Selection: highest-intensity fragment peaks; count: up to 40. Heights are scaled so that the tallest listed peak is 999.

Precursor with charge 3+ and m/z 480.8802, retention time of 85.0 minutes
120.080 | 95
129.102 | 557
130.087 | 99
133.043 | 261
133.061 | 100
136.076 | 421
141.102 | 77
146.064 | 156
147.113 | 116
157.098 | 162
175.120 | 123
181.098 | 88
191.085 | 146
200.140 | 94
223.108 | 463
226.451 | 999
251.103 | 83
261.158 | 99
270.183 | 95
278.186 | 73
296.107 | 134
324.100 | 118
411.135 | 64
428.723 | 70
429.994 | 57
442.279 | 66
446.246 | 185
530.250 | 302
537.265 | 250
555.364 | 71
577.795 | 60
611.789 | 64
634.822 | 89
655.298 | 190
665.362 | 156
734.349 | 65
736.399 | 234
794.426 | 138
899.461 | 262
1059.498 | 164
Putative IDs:
* MSYC[Carbamidomethyl]YAKFEGGK [high, 99%]
PTMs: carbamidomethylation on C4 | Formula: C64H93N15O19S2 | Monoisotopic mass: 1439.6214 Da | Share of listed intensity explained: 49% | Bonds covered: 9 of 11 | Protein match: Fibrillin-1 (FBN1, P35555) | Position in protein: 2058-2069 | Observed mass: 1439.619 Da
Identified fragments: 147.113 -> y1 +K; 261.158 -> y3 +GG; 537.265 -> y5 +FE; 665.362 -> y6 +K; 736.399 -> y7 +A; 899.461 -> y8 +Y; 1059.498 -> y9 +C[Carbamidomethyl]; 530.250 -> y9 2+; 611.789 -> y10 2+ +Y; 655.298 -> y11 2+ +S; 129.102 -> y1-H2O; 130.087 -> y1-NH3; 191.085 -> a2; 411.135 -> int(SYC[Carbamidomethyl]); 120.080 -> immonium F; 133.043 -> immonium C(cam); 136.076 -> immonium Y

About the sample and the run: The material is from Homo sapiens. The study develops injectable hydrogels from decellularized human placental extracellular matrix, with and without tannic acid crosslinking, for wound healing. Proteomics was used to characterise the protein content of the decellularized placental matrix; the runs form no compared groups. Experimental condition: material: decellularized placental extracellular matrix. Digestion: trypsin. Analysis was carried out on Orbitrap Exploris 480.